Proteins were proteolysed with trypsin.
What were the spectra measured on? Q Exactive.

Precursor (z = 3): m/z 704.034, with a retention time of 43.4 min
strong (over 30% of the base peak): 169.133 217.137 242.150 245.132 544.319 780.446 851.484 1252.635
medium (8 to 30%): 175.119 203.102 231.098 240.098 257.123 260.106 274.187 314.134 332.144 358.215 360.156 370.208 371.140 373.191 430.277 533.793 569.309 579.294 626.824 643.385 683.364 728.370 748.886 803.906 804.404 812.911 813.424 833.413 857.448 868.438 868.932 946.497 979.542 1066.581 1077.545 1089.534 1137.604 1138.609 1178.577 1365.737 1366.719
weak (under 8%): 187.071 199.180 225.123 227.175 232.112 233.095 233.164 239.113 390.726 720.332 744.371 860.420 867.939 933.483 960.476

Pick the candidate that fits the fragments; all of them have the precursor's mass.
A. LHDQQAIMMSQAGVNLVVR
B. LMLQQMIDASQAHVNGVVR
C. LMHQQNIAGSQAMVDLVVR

Answer: B
Match counts for b and y ions: 2 for A, 21 for B and 4 for C.

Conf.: secure, 99%
Peak labels:
* 175.119 = y1
* 274.187 = y2
* 430.277 = y4
* 544.319 = y5
* 643.385 = y6
* 780.446 = y7
* 390.726 = y7++
* 851.484 = y8
* 979.542 = y9
* 1066.581 = y10
* 533.793 = y10++
* 1137.604 = y11
* 569.309 = y11++
* 1252.635 = y12
* 626.824 = y12++
* 683.364 = y13++
* 748.886 = y14++
* 812.911 = y15++
* 933.483 = y17++
* 245.132 = b2
* 358.215 = b3
* 803.906 = y15-H2O++
* 804.404 = y15-NH3++
* 867.939 = y16-H2O++
* 860.420 = b16-H2O++
* 217.137 = a2
* 187.071 = int. DA
* 232.112 = int. QM-CO
* 242.150 = int. LQ
* 257.123 = int. QQ
* 260.106 = int. QM
* 360.156 = int. MID
* 370.208 = int. LQQ
* 373.191 = int. MLQ
* 868.438 = y16-H2O++ iso1
* 1138.609 = y11 iso1